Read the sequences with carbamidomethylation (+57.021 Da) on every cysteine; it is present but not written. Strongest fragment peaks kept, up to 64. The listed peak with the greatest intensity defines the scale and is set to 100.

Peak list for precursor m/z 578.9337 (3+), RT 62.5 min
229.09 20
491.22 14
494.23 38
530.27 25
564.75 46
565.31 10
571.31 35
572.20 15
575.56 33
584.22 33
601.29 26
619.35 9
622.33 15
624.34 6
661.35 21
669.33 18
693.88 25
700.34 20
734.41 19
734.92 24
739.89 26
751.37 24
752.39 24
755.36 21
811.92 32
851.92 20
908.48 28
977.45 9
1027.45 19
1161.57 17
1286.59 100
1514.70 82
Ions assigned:
  494.23 y4
  622.33 y5
  700.34 y12^2+
  1286.59 y11
  1514.70 y13
Best hit: GYDLSANNMFKN(deam)GFR
Reliability: 0.85
Other contenders: none close
Modifications: deamidation on N12; Formula: C76H111N21O24S; Calculated mass: 1733.7832 Da; Share of listed intensity explained: 30%; Species: Flavobacterium johnsoniae

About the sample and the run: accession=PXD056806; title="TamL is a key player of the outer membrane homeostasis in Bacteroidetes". Origin (species): Flavobacterium johnsoniae. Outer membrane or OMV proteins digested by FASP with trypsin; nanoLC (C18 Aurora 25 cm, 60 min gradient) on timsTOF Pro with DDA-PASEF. The sample: medium: CYE medium. The protein sample was treated with trypsin for digestion. Acquisition was done on timsTOF Pro.